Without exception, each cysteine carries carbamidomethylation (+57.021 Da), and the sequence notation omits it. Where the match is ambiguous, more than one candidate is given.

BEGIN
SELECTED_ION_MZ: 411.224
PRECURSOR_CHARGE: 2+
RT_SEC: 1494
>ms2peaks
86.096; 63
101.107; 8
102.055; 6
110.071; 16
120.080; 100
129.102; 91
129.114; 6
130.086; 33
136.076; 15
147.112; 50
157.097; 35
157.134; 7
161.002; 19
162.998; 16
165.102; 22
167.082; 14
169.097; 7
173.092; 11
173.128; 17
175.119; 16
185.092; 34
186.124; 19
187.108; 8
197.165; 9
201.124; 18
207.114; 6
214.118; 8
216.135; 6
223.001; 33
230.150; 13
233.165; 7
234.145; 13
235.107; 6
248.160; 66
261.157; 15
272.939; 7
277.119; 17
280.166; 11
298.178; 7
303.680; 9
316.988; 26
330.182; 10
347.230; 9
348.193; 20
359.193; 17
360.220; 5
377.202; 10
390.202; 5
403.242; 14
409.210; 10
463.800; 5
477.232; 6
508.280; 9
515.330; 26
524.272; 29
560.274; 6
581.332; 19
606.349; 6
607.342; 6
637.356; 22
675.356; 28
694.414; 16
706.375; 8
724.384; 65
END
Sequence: PSIFETK
P(correct): 99%
PTMs: none; Formula: C38H60N8O12; Calculated mass: 820.4331 Da; Bond coverage: 6 of 6; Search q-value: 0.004; Order taken from the database: none
Fragment annotation: 147.112 is y1 | 248.160 is y2 | 377.202 is y3 | 524.272 is y4 | 637.356 is y5 | 724.384 is y6 | 185.092 is b2 | 298.178 is b3 | 129.102 is y1-H2O | 130.086 is y1-NH3 | 230.150 is y2-H2O | 359.193 is y3-H2O | 706.375 is y6-H2O | 167.082 is b2-H2O | 280.166 is b3-H2O | 157.097 is a2 | 173.128 is internal SI-CO | 201.124 is internal SI | 277.119 is internal FE | 330.182 is internal SIF-H2O | 348.193 is internal SIF | 390.202 is internal IFE | 477.232 is internal SIFE | 86.096 is Imm-L/I | 101.107 is Imm-K | 102.055 is Imm-E | 120.080 is Imm-F

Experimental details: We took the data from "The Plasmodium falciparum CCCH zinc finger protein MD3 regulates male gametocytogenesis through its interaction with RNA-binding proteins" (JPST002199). BioID proximity labelling in gametocytes, streptavidin enrichment of biotinylated proteins, then LC-MS/MS proteomics. Conditions of this sample: organism: Plasmodium falciparum. Proteins were proteolysed with trypsin. How were the ions fragmented? By HCD.